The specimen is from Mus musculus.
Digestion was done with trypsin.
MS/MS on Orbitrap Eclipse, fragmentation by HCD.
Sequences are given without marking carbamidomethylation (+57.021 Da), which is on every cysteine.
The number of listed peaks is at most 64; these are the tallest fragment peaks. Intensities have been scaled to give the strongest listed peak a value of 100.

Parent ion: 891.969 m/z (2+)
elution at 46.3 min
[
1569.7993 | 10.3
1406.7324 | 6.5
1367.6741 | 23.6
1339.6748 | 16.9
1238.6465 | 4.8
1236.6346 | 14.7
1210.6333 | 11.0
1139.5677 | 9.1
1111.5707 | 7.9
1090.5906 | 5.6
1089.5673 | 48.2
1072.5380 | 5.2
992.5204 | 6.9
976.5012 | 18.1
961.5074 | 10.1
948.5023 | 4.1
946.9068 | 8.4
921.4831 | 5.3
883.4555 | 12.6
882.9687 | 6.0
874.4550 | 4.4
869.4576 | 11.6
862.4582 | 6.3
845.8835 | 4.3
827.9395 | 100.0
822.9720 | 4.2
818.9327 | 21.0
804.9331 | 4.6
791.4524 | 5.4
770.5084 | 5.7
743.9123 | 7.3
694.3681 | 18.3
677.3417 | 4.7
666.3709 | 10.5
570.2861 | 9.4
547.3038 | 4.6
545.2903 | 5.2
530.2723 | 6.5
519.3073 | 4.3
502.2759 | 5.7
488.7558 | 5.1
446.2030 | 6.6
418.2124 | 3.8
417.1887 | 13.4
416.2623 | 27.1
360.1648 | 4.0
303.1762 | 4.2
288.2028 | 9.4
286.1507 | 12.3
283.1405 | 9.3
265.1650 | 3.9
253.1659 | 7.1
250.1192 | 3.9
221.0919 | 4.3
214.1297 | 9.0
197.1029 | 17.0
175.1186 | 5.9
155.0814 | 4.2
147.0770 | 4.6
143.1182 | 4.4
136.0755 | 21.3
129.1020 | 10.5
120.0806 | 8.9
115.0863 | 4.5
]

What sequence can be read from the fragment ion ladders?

Precursor m/z 891.969 at 2+ works out to 1781.923 Da neutral mass.

y series, read from the C-terminus, starting from water plus a proton (19.018):
y1 147.0770: +128.0592 = Q
y2 303.1762: +156.0992 = R
y3 416.2623: +113.0861 = L/I
y? 921.4831: +505.2208 = a gap of unknown composition
y? 992.5204: +71.0373 = A
y? 1089.5673: +97.0469 = P
y? 1236.6346: +147.0673 = F
y? 1406.7324: +170.0978 = tentatively A + V, or G + L/I, order unknown
y? 1569.7993: +163.0669 = Y
Subtract the last y ion from the whole peptide (MH+): 213.13 = tentatively G + R, order unknown

b ladder, starting at 1.007 for a proton, read from the N-terminus:
b2 214.1297: +213.1224 = tentatively G + R, or N + V, order unknown
b? 547.3038: +333.1741 = a gap of unknown composition
b? 694.3681: +147.0643 = F
b? 862.4582: +168.0901 = tentatively A + P, order unknown
b? 976.5012: +114.0430 = N
b? 1139.5677: +163.0665 = Y
b? 1238.6465: +99.0788 = V
b? 1367.6741: +129.0276 = E
What remains between the final b ion and the whole peptide (MH+, less water)? 397.25 = a gap of unknown composition

Result: [gap 213.1224]Y[gap 170.0978]FPANYVELRQ, incomplete where a mass is shown. Read L as L or I.

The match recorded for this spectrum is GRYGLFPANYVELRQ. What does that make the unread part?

213.1224 Da is GR, whose residues add up to 213.123.
170.0978 Da is GL, whose residues add up to 170.106.
The whole peptide comes to 1781.921 Da, against 1781.923 measured.

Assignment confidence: confident, 99%
What each peak is:
immonium F 120.0806
immonium Y 136.0755
y1 147.0770
b2-NH3 197.1029
b2 214.1297
int(YG) 221.0919
int(PAN) 283.1405
y2-NH3 286.1507
y2 303.1762
b3-NH3 360.1648
y3 416.2623
b4-NH3 417.1887
int(PANY) 446.2030
b9++ 488.7558
a5 519.3073
b5-NH3 530.2723
y9++ 545.2903
b5 547.3038
b10++ 570.2861
y11-H2O++ 666.3709
b6-NH3 677.3417
b6 694.3681
b14++ 818.9327
b8 862.4582
prec-H2O++ 882.9687
prec-NH3++ 883.4555
y7 921.4831
a9 948.5023
b9 976.5012
y8 992.5204
y9-NH3 1072.5380
y9 1089.5673
a10 1111.5707
b10 1139.5677
a11 1210.6333
y10 1236.6346
b11 1238.6465
a12 1339.6748
b12 1367.6741
y12 1406.7324
y13 1569.7993